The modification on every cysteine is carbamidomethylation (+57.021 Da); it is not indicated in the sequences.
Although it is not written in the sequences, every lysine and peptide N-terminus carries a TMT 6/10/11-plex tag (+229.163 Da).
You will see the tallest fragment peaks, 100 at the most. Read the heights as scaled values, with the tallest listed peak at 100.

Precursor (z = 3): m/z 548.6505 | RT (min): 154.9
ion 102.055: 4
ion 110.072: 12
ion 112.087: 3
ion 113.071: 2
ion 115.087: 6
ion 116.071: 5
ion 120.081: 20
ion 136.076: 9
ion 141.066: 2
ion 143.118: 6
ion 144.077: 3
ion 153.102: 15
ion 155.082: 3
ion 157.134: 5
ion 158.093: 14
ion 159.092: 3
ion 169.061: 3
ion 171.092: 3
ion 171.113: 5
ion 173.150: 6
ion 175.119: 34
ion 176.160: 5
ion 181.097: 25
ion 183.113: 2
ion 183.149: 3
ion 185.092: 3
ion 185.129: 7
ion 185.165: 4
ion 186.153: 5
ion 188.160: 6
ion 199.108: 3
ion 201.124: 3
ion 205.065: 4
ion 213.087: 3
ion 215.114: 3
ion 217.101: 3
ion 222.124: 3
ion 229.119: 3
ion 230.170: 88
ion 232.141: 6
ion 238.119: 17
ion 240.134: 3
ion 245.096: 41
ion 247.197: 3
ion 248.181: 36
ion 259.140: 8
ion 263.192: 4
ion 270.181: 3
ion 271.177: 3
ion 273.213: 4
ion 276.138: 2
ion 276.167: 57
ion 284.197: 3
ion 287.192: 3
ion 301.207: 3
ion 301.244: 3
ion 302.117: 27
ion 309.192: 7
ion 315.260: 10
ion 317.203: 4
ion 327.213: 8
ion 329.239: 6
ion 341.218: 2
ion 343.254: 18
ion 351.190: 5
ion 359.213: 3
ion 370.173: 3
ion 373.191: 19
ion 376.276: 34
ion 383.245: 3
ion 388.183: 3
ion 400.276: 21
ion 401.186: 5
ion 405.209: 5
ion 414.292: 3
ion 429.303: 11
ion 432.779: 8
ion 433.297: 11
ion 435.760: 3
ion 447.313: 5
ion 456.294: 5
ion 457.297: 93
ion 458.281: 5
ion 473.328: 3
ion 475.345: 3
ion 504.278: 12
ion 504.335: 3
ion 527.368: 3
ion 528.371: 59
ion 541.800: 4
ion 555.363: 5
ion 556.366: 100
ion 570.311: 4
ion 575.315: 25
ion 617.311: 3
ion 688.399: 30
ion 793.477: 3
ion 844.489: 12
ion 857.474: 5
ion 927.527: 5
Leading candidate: LGGVPM[Oxidation]GVIAVETR (prob. 0.99)
PTMs: oxidation on M6 | Calculated mass: 1642.9279 Da | Matched intensity: 65% | Backbone bonds with an ion: 12 of 13 | Stretches of unproven order: P5-M6
Explained peaks: 175.12 = y1, 276.17 = y2, 405.21 = y3, 504.28 = y4, 575.32 = y5, 688.40 = y6, 844.49 = y8, 343.25 = b1, 400.28 = b2, 457.30 = b3, 556.37 = b4, 857.47 = b7, 158.09 = y1-NH3, 259.14 = y2-NH3, 388.18 = y3-NH3, 927.53 = y9-CH4SO, 793.48 = b7-CH4SO, 315.26 = a1, 429.30 = a3, 528.37 = a4, 143.12 = AV-CO internal, 157.13 = IA-CO internal, 171.11 = AV internal, 185.13 = IA internal, 201.12 = VE-CO internal, 205.07 = M[Oxidation]G internal, 217.10 = PM[Oxidation]-CO internal, 229.12 = VE internal, 245.10 = PM[Oxidation] internal, 270.18 = GVI internal, 284.20 = VIA internal, 302.12 = PM[Oxidation]G internal, 341.22 = GVIA internal, 401.19 = GVPM[Oxidation] internal, 102.06 = imm E, 112.09 = imm R-NH3, 230.17 = intact tag

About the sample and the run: In terms of species, the sample is from Emiliania huxleyi. The enzyme used for digestion was trypsin. Mass spectrometer: Q Exactive HF. Fragmentation method: HCD.